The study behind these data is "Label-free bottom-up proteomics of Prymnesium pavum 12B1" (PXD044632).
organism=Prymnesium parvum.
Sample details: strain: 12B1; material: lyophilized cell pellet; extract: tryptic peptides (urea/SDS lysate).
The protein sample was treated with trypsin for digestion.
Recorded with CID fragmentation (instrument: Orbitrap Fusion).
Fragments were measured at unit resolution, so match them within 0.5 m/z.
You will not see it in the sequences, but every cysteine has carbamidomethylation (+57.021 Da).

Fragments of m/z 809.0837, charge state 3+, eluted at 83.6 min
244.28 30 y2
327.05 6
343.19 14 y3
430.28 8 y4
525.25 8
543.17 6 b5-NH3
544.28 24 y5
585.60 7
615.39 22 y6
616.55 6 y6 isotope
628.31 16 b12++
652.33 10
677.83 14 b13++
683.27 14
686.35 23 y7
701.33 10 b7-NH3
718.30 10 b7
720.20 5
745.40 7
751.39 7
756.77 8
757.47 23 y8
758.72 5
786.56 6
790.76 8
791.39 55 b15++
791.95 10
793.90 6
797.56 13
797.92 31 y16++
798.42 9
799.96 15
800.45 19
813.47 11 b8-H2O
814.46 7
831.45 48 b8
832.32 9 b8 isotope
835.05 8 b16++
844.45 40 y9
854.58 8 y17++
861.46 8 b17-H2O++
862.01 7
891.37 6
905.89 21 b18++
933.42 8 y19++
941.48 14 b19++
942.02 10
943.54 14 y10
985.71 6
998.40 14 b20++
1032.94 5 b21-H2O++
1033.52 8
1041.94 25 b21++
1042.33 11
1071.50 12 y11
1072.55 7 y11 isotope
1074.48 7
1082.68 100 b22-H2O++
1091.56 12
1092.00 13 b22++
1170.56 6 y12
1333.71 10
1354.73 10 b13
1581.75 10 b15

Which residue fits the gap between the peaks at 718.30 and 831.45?
The interval measures 113.15 and matches leucine or isoleucine (L/I), residue mass 113.08.

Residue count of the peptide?
24 residues in total.

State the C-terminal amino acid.
Lysine, symbol K.

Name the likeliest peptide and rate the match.
QQMATSALPQQAVQVSAAANSVPK
Conf.: 0.99

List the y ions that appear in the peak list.
y2, y3, y4, y5, y6, y7, y8, y9, y10, y11, y12, y16, y17 and y19.

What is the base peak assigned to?
The identity of the m/z 1082.68 peak is b22-H2O++: the first 22 residues (QQMATSALPQQAVQVSAAANSV), charge 2+ after loss of water.